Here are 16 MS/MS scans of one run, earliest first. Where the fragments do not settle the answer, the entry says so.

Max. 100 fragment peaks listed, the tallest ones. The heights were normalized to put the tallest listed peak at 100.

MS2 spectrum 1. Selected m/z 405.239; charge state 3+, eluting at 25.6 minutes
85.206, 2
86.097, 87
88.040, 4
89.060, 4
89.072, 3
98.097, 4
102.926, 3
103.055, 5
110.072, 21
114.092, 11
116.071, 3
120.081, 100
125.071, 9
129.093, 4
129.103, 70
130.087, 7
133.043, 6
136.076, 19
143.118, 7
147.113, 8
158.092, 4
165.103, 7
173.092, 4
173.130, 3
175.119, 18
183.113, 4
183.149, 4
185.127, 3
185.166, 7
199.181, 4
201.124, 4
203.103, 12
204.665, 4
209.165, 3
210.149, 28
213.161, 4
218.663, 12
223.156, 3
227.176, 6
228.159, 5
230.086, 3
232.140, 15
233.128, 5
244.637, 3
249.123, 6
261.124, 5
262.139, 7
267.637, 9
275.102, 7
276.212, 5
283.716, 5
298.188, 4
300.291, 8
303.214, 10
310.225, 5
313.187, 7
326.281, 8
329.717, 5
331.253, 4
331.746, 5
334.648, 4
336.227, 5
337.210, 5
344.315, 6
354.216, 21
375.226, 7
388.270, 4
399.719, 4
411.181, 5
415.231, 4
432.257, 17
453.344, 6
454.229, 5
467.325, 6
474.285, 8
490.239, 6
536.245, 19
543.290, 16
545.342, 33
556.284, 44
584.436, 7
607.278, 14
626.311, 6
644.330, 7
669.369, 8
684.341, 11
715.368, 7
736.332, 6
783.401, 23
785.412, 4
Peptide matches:
- GRVQDILEKR (0.98)
Formula: C51H92N18O16
Explained intensity: 24%
From protein: S-adenosylmethionine-homocysteine S-methyltransferase (SAM4, A0A1D8PEB0)
Fragment annotation:
  86.097 immonium L/I
  88.040 immonium D
  158.092 y1-NH3
  175.119 y1
  303.214 y2
  329.717 y5++
  415.231 y3-NH3
  432.257 y3
  545.342 y4
  556.284 b5
  669.369 b6

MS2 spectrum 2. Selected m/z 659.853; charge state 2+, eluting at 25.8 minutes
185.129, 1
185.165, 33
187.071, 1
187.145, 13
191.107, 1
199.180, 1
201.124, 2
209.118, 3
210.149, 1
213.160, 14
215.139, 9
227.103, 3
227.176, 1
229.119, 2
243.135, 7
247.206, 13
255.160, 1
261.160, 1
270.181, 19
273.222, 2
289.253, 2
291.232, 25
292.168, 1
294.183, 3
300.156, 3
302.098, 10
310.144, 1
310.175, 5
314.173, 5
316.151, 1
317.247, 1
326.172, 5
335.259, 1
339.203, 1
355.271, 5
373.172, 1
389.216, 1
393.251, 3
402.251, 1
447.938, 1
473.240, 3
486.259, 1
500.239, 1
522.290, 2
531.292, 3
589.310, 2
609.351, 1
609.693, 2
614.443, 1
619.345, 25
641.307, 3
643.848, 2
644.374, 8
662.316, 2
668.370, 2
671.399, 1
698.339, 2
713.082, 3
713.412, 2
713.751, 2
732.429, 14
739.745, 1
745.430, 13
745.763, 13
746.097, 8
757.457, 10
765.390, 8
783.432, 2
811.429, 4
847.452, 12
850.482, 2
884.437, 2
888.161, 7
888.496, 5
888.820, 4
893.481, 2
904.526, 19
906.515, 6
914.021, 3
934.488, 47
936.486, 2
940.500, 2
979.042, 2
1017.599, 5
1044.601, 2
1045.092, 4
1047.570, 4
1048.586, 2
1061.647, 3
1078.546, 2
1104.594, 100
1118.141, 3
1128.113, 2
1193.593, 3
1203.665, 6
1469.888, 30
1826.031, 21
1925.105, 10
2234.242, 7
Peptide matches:
- DGEIFLLENLR (0.90)
Formula: C59H95N15O19
Explained intensity: 10%
From protein: Phosphoglycerate kinase (PGK1, P46273)
Fragment annotation:
  302.098 b3
  314.173 y5-NH3++
  402.251 y3
  531.292 y4
  644.374 y5
  757.457 y6
  904.526 y7
  1017.599 y8
  1203.665 y10
Probable co-eluting peptide: IVGLSDLPEVFK (2+), giving b2 213.160, b3 270.181, y2 294.183, y3 393.251, y4 522.290, y5 619.345, y6 732.429, y7 847.452, y8 934.488, y9 1047.570, y10 1104.594

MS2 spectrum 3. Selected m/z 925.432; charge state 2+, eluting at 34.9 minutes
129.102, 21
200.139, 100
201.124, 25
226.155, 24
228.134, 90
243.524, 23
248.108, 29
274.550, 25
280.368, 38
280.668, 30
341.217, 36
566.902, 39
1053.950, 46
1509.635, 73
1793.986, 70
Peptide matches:
- NIISDDENNAGQM[Oxidation]TIAK (0.60)
Fragment annotation:
  129.102 y1-H2O
  200.139 a2
  201.124 y2-NH3
  228.134 b2
  341.217 b3
  1509.635 y14

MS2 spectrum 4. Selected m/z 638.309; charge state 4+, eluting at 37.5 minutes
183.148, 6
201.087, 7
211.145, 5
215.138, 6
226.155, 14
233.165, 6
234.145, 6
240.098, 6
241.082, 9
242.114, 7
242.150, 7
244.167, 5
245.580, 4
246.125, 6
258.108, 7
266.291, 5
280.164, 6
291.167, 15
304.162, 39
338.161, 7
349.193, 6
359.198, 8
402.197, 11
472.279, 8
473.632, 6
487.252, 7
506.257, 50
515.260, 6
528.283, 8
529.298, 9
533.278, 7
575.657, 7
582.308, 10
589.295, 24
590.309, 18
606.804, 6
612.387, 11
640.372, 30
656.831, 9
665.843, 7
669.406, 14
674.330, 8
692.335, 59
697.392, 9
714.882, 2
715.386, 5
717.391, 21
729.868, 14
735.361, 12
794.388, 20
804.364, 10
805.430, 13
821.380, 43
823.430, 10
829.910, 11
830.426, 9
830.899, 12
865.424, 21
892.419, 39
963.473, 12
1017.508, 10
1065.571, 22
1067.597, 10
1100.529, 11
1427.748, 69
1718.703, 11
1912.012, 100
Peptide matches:
- KKQEAMDKLEQEEAAEWSQGSK (0.90)
Formula: C107H172N30O40S
Explained intensity: 32%
From protein: DUF1014-domain-containing protein (CAALFM_C204490WA, A0A1D8PH93)
Fragment annotation:
  234.145 y2
  291.167 y3
  338.161 y6-NH3++
  402.197 y4-NH3
  506.257 y5
  528.283 b9-NH3++
  656.831 b11-NH3++
  674.330 y6-H2O
  692.335 y6
  729.868 b12++
  794.388 b13++
  821.380 y7
  829.910 b14++
  865.424 b15++
  892.419 y8

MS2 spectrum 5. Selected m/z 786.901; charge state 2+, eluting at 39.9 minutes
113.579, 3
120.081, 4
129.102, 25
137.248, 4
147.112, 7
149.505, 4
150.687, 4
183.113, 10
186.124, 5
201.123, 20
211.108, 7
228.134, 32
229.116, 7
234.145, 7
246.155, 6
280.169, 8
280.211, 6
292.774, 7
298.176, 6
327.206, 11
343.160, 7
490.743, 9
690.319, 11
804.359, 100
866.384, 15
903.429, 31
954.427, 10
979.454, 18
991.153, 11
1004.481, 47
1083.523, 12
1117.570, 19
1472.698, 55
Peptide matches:
- INVELTVGGGGNSEAR (0.99)
Formula: C64H109N21O25
Explained intensity: 57%
From protein: Nop6p (NOP6, Q5AAS4)
Fragment annotation:
  183.113 int(TV-H2O)
  201.123 int(TV)
  211.108 b2-NH3
  228.134 b2
  246.155 y2
  327.206 b3
  343.160 int(NVE)
  690.319 y7
  804.359 y9
  903.429 y10
  1004.481 y11
  1117.570 y12

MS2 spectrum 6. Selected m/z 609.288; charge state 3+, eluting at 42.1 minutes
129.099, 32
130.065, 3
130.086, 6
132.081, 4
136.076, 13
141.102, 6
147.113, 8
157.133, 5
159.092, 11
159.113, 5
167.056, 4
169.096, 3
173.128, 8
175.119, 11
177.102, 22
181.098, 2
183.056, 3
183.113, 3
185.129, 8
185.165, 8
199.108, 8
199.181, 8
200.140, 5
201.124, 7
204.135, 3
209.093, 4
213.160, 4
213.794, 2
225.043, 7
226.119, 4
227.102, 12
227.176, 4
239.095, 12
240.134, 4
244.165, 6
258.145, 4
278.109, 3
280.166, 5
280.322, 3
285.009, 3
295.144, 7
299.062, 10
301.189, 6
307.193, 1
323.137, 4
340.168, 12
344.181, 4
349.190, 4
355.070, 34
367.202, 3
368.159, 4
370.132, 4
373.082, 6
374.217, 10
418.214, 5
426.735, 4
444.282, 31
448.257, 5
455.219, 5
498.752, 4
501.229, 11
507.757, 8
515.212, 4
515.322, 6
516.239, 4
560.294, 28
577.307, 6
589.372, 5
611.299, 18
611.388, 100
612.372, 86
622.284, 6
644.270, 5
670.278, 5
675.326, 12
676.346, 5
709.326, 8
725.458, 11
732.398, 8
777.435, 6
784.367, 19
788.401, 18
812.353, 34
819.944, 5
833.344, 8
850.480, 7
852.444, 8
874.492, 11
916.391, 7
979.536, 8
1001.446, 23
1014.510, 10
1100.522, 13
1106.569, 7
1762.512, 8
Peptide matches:
- GGEDREPAPELDWGAAR (0.99)
Formula: C77H116N24O28
Explained intensity: 16%
From protein: Tif3p (TIF3, A0A1D8PPQ1)
Fragment annotation:
  159.092 immonium W
  175.119 y1
  374.217 y4
  498.752 y9-H2O++
  507.757 y9++
  515.212 b5
  560.294 y5
  644.270 b6
  675.326 y6
  788.401 y7
  812.353 b8
  1014.510 y9
Probable co-eluting peptide: IAEAKDEDEVIPAPTVK (3+), giving y1 147.113, b2 185.129, y4 444.282, y5 515.322, y6 612.372, y7 725.458, b9 1001.446

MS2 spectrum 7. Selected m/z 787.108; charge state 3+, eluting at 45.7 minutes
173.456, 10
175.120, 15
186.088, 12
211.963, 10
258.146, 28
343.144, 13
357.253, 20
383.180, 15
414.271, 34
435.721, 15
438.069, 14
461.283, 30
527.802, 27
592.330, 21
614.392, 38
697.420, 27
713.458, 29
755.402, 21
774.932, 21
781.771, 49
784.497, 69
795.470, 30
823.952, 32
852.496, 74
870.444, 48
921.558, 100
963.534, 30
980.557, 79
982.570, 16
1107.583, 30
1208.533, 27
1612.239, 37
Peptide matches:
- LRENNKDLVENIHAVSIGPLK (0.90)
Formula: C103H175N31O32
Explained intensity: 42%
From protein: Probable electron transfer flavoprotein subunit beta (CAALFM_CR09510CA, A0A1D8PTZ6)
Fragment annotation:
  258.146 int(AVS)
  357.253 y3
  414.271 y4
  435.721 b7++
  461.283 y9++
  614.392 y6
  713.458 y7
  755.402 b6
  784.497 y8
  870.444 b7
  921.558 y9

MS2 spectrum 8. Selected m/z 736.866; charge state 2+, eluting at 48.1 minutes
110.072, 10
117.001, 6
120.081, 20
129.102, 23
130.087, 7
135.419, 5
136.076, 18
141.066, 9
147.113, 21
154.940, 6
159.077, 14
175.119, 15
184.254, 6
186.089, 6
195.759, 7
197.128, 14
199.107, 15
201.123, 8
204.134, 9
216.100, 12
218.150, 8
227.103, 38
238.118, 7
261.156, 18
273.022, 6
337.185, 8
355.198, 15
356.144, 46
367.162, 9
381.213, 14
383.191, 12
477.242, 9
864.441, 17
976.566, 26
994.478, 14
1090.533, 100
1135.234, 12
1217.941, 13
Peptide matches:
- [Gln->pyro-Glu]-QLASPEEPGTVYAK (0.90)
Formula: C66H101N15O23
Explained intensity: 50%
From protein: Sepiapterin reductase family protein (CAALFM_C104430CA, A0A1D8PDA0)
Fragment annotation:
  129.102 y1-H2O
  130.087 y1-NH3
  136.076 immonium Y
  147.113 y1
  197.128 a2
  201.123 y2-NH3
  218.150 y2
  355.198 a4
  356.144 int(PEE)
  381.213 y3
  383.191 b4
  864.441 y8
  1090.533 y10

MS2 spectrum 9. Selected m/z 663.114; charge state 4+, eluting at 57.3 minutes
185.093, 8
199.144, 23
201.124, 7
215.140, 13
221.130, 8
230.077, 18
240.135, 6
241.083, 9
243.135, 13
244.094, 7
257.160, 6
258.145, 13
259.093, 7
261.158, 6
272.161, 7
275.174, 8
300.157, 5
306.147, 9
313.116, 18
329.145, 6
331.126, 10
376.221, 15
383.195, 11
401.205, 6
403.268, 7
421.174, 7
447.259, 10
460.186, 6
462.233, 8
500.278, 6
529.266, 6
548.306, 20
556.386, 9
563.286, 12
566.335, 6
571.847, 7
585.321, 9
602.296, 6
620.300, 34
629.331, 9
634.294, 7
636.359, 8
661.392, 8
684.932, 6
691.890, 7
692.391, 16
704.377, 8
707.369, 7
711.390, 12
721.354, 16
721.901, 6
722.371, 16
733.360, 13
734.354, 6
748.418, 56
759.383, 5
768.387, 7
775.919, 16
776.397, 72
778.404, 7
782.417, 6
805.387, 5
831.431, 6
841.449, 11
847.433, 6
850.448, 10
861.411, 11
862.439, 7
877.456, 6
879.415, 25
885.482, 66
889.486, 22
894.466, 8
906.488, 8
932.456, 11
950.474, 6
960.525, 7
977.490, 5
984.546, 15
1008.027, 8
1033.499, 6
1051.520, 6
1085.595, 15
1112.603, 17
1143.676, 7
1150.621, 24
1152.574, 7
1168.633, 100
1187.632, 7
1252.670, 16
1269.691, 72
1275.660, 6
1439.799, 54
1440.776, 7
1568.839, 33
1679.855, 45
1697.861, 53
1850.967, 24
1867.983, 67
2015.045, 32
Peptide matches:
- KKSIVSISGLEILETTAGTTGTSNNK (0.90)
Formula: C112H197N31O42
Explained intensity: 15%
From protein: Translation machinery-associated protein 22 (CAALFM_C400770CA, Q59SK8)
Fragment annotation:
  215.140 b6+++
  261.158 y2
  462.233 y4
  556.386 b5
  563.286 y5
  571.847 b11++
  602.296 y6-H2O
  620.300 y6
  684.932 b13++
  721.354 y7
  805.387 y8-NH3
  861.411 y9-H2O
  879.415 y9
  932.456 y10-H2O
  950.474 y10
  1033.499 y11-H2O
  1051.520 y11
  1085.595 b22-H2O++
  1152.574 y12
  1252.670 y25-NH3++

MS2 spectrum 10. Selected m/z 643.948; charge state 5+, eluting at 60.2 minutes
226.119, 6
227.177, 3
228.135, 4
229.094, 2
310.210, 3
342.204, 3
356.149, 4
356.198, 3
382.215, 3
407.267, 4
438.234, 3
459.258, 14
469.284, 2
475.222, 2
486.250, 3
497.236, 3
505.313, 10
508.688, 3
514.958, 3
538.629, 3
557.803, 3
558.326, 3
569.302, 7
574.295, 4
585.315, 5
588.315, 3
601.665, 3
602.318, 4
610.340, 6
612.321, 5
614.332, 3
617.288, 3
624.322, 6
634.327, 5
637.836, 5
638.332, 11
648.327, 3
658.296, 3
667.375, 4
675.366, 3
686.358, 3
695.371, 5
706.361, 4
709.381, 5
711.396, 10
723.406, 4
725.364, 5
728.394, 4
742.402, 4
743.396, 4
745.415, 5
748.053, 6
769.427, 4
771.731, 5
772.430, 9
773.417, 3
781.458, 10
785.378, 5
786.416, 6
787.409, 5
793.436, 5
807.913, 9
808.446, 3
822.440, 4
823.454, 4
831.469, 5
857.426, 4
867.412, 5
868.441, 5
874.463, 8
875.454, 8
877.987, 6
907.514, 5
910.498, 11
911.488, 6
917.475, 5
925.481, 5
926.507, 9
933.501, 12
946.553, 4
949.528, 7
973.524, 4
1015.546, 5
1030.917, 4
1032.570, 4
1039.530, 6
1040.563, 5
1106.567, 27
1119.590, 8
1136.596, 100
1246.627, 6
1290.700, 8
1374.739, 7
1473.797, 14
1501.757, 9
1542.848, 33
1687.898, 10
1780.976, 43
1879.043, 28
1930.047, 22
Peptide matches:
- AEPPRNFVYVSADKVPPLVPEEYITTKR (0.90)
Formula: C148H231N37O43
Explained intensity: 30%
From protein: Ubiquinone biosynthesis protein (CAALFM_C700300WA, A0A1D8PQJ9)
Fragment annotation:
  356.149 int(PEE)
  407.267 int(VPPL)
  505.313 y4
  514.958 y13+++
  711.396 int(PPRNFV)
  723.406 y12++
  781.458 y6
  910.498 y7
  911.488 b8
  925.481 b17-H2O++
  973.524 y25+++
  1039.530 y8
  1040.563 b19++
  1119.590 y9-NH3
  1136.596 y9
  1542.848 y13
Probable co-eluting peptide: SGNWDSIHVFEVVPQSK (3+), giving y4 459.258, y5 558.326, y8 933.501, y9 1032.570

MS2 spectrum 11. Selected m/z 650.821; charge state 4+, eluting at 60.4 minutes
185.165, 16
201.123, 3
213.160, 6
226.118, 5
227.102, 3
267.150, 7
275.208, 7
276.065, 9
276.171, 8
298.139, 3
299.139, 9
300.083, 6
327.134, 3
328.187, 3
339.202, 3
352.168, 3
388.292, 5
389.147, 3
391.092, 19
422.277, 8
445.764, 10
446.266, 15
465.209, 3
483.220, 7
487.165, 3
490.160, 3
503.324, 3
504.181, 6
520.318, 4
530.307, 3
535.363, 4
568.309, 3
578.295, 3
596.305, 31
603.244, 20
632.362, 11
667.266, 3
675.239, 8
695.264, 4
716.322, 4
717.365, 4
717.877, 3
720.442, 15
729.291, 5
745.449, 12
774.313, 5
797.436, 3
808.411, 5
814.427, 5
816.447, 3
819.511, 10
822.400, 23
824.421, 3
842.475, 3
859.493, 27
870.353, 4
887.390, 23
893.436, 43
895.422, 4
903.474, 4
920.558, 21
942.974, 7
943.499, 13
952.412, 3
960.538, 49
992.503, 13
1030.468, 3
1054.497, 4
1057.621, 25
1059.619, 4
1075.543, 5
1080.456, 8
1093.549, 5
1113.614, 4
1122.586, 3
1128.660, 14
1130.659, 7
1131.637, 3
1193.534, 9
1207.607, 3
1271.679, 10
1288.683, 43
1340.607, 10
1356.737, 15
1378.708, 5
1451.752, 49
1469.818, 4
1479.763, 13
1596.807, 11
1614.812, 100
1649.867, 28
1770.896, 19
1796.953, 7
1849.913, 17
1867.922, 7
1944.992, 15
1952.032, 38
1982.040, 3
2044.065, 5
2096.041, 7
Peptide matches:
- IVDC[Carbamidomethyl]DLNGVYYC[Carbamidomethyl]AHTVGQIFKK (0.99)
Formula: C116H178N30O34S2
Explained intensity: 44%
From protein: Sorbose reductase SOU1 (SOU1, P87219)
Fragment annotation:
  185.165 a2
  201.123 int(TV)
  213.160 b2
  275.208 y2
  276.065 int(DC[Carbamidomethyl])
  276.171 int(FK)
  299.139 int(YY-CO)
  327.134 int(YY)
  328.187 b3
  389.147 int(C[Carbamidomethyl]DL)
  391.092 int(DC[Carbamidomethyl]D)
  422.277 y3
  487.165 int(YYC[Carbamidomethyl])
  490.160 int(VDC[Carbamidomethyl]D)
  535.363 y4
  603.244 b5
  716.322 b6
  717.365 y12-H2O++
  720.442 y6
  819.511 y7
  887.390 b8
  920.558 y8
  942.974 y16++
  1057.621 y9
  1128.660 y10
  1288.683 y11
  1451.752 y12
  1596.807 y13-H2O
  1614.812 y13
  1770.896 y15
  1867.922 y16-NH3
  2096.041 y18-NH3

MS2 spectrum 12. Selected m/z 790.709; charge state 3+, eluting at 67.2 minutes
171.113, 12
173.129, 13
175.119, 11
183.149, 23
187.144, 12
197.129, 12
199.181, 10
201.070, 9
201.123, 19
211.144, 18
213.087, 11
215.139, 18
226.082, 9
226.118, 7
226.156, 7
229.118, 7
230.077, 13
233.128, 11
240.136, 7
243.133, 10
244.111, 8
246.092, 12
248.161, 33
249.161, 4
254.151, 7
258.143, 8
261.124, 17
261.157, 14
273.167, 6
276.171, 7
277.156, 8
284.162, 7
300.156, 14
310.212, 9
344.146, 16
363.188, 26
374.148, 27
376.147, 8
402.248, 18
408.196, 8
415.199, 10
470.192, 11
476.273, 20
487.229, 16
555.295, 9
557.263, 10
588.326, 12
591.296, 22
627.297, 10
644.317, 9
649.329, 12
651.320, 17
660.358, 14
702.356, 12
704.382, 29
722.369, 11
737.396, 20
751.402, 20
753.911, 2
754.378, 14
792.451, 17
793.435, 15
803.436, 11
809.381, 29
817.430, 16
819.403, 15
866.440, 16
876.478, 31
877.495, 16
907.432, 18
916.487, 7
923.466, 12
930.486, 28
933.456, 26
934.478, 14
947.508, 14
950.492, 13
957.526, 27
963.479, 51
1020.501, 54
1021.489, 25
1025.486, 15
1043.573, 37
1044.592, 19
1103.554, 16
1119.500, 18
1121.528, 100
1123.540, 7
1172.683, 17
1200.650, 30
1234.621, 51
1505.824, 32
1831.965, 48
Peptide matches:
- MNQLYDNSGLLTSNDLDIDTK (0.99)
Formula: C99H160N26O39S
Explained intensity: 28%
From protein: U3 small nucleolar RNA-associated protein 11 (CAALFM_CR03360WA, Q59UH8)
Fragment annotation:
  240.136 int(SGL-H2O)
  246.092 b2
  248.161 y2
  258.143 int(SGL)
  344.146 int(DLD)
  363.188 y3
  374.148 b3
  476.273 y4
  487.229 b4
  591.296 y5
  704.382 y6
  819.403 y7
  933.456 y8
  1020.501 y9
  1121.528 y10
  1234.621 y11

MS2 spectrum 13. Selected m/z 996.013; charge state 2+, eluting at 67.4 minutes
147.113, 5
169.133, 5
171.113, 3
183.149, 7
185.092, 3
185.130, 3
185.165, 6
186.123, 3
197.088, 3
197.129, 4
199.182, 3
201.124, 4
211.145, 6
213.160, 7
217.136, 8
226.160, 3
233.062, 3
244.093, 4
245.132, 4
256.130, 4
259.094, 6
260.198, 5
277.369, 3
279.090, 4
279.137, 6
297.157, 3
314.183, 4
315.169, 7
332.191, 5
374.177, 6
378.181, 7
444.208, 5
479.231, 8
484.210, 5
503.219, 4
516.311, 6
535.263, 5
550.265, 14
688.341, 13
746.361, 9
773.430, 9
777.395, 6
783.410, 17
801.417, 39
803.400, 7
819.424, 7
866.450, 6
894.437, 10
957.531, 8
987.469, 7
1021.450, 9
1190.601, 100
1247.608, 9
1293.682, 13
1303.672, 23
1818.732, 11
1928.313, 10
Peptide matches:
- LMEEGKLPFSIDDALQGK (0.99)
Formula: C88H143N21O29S
Explained intensity: 58%
From protein: rRNA-processing protein EFG1 (CAALFM_C504910WA, Q5AK42)
Fragment annotation:
  147.113 y1
  183.149 int(LP-CO)
  185.130 int(AL)
  186.123 y2-H2O
  201.124 int(SI)
  211.145 int(LP)
  217.136 a2
  245.132 b2
  259.094 int(EE)
  314.183 y3-H2O
  315.169 y3-NH3
  332.191 y3
  374.177 b3
  444.208 int(EEGK)
  503.219 b4
  516.311 y5
  688.341 b6
  746.361 y7
  783.410 b7-H2O
  801.417 b7
  894.437 b16++
  1190.601 y11
  1303.672 y12

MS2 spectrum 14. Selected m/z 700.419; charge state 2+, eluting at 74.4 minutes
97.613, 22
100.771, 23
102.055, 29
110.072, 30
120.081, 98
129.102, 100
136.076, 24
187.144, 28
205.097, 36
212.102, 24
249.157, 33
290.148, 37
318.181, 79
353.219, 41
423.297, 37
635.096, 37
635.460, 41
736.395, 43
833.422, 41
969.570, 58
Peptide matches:
- FGLIPGLNTVLQK (0.90)
Formula: C66H110N16O17
Explained intensity: 43%
From protein: Homoserine kinase (THR1, Q92209)
Fragment annotation:
  120.081 immonium F
  129.102 y1-H2O
  205.097 b2
  318.181 b3
  969.570 y9

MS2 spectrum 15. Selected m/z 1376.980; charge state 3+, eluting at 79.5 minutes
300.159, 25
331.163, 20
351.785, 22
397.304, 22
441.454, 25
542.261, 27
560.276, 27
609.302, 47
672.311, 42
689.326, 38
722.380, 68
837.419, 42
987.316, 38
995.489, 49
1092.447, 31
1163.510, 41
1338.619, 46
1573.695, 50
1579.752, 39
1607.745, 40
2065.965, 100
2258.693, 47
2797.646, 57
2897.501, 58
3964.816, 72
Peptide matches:
- DIAGQGFIVAC[Carbamidomethyl]PSSYHNFVGPEPLAYDVEGTDIGNQYK (0.60)
Fragment annotation:
  300.159 b3
  542.261 b6
  560.276 int(PLAYD)
  609.302 y5
  672.311 b7-NH3
  689.326 b7
  722.380 y6
  837.419 y7
  995.489 y9
  1338.619 y12
  2065.965 y19
  3964.816 b37-H2O

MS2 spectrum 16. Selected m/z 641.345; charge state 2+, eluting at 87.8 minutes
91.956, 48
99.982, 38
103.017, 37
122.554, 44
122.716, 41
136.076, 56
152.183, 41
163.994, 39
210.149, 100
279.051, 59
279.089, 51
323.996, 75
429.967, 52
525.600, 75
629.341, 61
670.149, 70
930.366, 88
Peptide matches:
- VIDPIDKYYR (0.60)
Fragment annotation:
  136.076 immonium Y
  629.341 y4

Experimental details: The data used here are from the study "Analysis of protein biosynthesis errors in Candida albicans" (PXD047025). The sample originates from Candida albicans. The study develops mass spectrometry and bioinformatics pipelines to detect low-level amino acid misincorporation across the Candida albicans proteome. It compares a wild-type strain with an engineered strain that misincorporates leucine at high levels at CUG codons. Each lysate was split into 8 gel fractions, and the fractions were reinjected using exclusion lists. Sample details: strain: T0; genotype: wild type; material: cells; medium: YPD; time: exponential phase (OD 1.0-1.5). Digest: trypsin. Acquisition was done on Q Exactive.